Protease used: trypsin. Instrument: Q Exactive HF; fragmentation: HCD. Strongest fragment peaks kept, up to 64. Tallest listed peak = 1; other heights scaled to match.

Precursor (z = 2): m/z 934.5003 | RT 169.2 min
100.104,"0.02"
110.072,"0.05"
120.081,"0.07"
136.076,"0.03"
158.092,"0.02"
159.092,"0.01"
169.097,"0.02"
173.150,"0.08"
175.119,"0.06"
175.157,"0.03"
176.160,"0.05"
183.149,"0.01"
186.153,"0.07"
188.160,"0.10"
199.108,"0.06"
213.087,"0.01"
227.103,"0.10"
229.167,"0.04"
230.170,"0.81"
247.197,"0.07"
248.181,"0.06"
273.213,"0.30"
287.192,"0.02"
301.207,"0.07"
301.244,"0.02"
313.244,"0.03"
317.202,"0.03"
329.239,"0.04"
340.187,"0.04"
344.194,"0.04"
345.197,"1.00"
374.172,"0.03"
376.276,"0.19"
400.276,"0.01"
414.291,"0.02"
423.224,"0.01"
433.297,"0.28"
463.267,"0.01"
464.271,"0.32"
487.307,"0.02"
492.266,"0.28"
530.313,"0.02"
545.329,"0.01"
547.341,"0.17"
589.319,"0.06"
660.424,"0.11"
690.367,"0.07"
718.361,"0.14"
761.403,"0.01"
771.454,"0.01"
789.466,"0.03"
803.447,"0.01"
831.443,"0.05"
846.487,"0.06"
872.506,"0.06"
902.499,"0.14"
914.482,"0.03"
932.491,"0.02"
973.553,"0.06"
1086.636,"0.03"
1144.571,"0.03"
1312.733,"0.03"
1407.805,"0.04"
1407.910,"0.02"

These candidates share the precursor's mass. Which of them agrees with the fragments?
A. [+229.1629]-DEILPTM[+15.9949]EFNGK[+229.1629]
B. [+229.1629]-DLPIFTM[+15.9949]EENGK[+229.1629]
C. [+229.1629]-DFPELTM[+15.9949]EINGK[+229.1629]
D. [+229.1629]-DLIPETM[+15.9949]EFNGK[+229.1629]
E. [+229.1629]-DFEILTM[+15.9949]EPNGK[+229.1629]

C fits best.

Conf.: 0.99
Peaks accounted for:
376.276 → y1
433.297 → y2
547.341 → y3
660.424 → y4
789.466 → y5
345.197 → b1
492.266 → b2
589.319 → b3
718.361 → b4
831.443 → b5
932.491 → b6
530.313 → y3-NH3
771.454 → y5-H2O
872.506 → y6-CH4SO
973.553 → y7-CH4SO
1086.636 → y8-CH4SO
1312.733 → y10-CH4SO
914.482 → b6-H2O
1144.571 → b8-CH4SO
317.202 → a1
464.271 → a2
690.367 → a4
803.447 → a5
902.499 → parent-CH4SO 2+
199.108 → PE-CO internal
227.103 → PE internal
340.187 → PEL internal
374.172 → FPE internal
120.081 → immonium F
230.170 → whole tag